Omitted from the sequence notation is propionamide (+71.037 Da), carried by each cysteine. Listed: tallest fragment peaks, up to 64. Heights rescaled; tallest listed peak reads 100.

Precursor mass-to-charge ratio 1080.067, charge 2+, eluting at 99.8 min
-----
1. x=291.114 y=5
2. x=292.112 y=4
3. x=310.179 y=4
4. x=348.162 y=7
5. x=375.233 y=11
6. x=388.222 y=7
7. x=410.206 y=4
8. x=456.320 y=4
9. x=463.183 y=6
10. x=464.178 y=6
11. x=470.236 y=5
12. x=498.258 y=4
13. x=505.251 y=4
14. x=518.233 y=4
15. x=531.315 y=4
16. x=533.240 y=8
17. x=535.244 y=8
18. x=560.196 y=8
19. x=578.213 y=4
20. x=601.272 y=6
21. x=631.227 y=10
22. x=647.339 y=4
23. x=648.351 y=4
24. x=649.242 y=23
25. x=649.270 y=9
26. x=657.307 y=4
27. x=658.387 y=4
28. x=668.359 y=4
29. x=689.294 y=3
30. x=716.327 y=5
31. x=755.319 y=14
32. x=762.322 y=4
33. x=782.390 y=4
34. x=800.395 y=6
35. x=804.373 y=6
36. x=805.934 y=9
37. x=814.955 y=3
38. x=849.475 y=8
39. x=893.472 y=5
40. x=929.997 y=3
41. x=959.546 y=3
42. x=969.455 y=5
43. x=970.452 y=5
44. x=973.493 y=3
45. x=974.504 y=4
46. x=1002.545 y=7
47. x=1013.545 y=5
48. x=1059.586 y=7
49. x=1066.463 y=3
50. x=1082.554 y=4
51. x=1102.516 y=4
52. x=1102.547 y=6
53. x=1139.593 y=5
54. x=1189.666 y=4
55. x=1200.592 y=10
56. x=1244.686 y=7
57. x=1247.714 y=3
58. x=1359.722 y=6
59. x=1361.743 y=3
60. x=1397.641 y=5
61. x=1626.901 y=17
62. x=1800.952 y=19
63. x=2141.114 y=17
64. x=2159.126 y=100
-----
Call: TLSGCPAVDSVVSLLDGVVEK
Confidence: 0.90
Other contenders: n/a
Molecular formula: C93H159N23O33S
Share of listed intensity explained: 37%
Bond coverage: 6 of 20
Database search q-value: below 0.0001
Order taken from the database: T1-G4, P6-V8, S10-V12, S13-D16, G17-K21
Explained peaks: 531.315: y5, 533.240: b5, 782.390: b8-H2O, 800.395: b8, 959.546: y9, 1200.592: b12, 1244.686: y12, 1359.722: y13, 1626.901: y16, 1800.952: y17, 2159.126: precursor

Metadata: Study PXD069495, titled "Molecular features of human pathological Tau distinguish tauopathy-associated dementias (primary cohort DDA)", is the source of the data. Species of origin: Homo sapiens. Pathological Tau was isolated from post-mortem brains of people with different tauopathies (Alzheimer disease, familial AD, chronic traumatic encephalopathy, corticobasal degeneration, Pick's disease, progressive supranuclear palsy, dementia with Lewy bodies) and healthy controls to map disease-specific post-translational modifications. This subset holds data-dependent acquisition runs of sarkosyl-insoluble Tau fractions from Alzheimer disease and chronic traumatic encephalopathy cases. Proteolytic enzyme: trypsin. Instrument | timsTOF Pro.